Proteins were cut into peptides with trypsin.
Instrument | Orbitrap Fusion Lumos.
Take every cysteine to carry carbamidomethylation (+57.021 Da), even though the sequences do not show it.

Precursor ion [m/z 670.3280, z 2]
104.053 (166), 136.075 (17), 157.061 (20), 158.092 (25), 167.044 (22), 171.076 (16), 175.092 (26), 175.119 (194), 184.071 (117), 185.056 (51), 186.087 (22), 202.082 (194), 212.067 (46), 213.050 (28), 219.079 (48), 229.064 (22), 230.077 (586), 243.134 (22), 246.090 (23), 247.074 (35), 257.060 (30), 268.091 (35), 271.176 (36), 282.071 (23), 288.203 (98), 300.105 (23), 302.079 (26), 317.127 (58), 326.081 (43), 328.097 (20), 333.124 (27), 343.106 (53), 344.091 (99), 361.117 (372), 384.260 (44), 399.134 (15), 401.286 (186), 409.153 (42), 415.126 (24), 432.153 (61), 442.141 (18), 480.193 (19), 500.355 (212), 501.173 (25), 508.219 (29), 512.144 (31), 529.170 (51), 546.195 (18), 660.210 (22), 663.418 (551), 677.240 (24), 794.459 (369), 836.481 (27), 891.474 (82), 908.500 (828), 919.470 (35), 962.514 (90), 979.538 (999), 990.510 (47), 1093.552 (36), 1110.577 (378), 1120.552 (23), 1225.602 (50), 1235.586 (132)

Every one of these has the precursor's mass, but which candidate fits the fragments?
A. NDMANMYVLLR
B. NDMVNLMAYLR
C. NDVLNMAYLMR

Chosen: A (NDMANMYVLLR).

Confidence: very high
Assignments: 175.119 (y1); 288.203 (y2); 401.286 (y3); 500.355 (y4); 663.418 (y5); 794.459 (y6); 908.500 (y7); 979.538 (y8); 1110.577 (y9); 1225.602 (y10); 230.077 (b2); 361.117 (b3); 432.153 (b4); 546.195 (b5); 677.240 (b6); 158.092 (y1-NH3); 271.176 (y2-NH3); 384.260 (y3-NH3); 891.474 (y7-NH3); 962.514 (y8-NH3); 1093.552 (y9-NH3); 212.067 (b2-H2O); 213.050 (b2-NH3); 343.106 (b3-H2O); 344.091 (b3-NH3); 415.126 (b4-NH3); 529.170 (b5-NH3); 660.210 (b6-NH3); 202.082 (a2); 333.124 (a3); 186.087 (internal-AN); 219.079 (internal-DM-CO); 246.090 (internal-NM); 247.074 (internal-DM); 317.127 (internal-MAN); 409.153 (internal-NMY); 480.193 (internal-ANMY); 508.219 (internal-NMYV); 104.053 (immonium M); 136.075 (immonium Y)